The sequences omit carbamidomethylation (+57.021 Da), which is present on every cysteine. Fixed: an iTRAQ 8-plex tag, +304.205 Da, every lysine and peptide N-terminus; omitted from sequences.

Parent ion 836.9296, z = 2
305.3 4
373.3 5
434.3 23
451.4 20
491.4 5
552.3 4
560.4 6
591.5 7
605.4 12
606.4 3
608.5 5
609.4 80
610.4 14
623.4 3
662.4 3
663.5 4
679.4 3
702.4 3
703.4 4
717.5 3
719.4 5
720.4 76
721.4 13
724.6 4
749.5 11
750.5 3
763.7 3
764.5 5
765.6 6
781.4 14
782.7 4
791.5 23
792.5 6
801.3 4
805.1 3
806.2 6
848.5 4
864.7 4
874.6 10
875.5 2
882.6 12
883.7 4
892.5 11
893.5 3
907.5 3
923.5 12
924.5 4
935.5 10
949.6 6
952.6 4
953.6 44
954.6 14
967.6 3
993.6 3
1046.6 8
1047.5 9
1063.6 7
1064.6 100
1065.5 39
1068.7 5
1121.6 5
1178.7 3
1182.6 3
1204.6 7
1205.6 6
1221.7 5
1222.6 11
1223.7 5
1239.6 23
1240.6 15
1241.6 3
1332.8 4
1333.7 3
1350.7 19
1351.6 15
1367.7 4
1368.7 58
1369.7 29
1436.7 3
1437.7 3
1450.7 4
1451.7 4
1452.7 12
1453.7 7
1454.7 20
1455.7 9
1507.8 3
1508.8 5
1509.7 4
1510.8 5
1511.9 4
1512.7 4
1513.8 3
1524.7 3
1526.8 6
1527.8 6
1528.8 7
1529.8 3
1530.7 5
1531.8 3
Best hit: EGNDATGDGTK
Assignment confidence: 0.99
Calculated monoisotopic mass: 1671.8525 Da | Bonds covered: 10 of 10 | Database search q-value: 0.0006 | Protein: Asparagine--tRNA ligase, cytoplasmic (Nars1, F1LPV0) | Residues: 23-33 | Precursor neutral mass: 1671.845 Da | Stretches of unproven order: none
Explained peaks: b8 = 1064.6 | y3 = 609.4 | b4 = 720.4 | y7 = 953.6 | b8 M+1 = 1065.5 | b1 = 434.3 | y10 = 1239.6 | b5 = 791.5 | y1 = 451.4 | y10 M+1 = 1240.6 | y7 M+1 = 954.6 | y3 M+1 = 610.4 | y5 = 781.4 | b4 M+1 = 721.4 | b3 = 605.4 | y6 = 882.6 | b6 = 892.5 | b10 = 1222.6 | b6-H2O = 874.6 | y7-H2O = 935.5 | b8-NH3 = 1047.5 | b8-H2O = 1046.6 | y3-H2O = 591.5 | b10-H2O = 1204.6 | b7 = 949.6 | b5 M+1 = 792.5 | y8 = 1068.7 | b10 M+1 = 1223.7 | y10-H2O = 1221.7 | y5-NH3 = 764.5 | b9 = 1121.6 | b2 = 491.4 | y4 = 724.6 | y6 M+1 = 883.7 | b4-NH3 = 703.4 | b4-H2O = 702.4 | b3 M+1 = 606.4 | y9 = 1182.6 | b6 M+1 = 893.5

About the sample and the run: This one is from Rattus rattus. The sample: material: INS-1E insulinoma cells; strain: INS-1E. The digesting enzyme was trypsin. The spectra come from LTQ Orbitrap Velos, and fragmentation was by CID. MS2 resolution: low (0.5 m/z tolerance).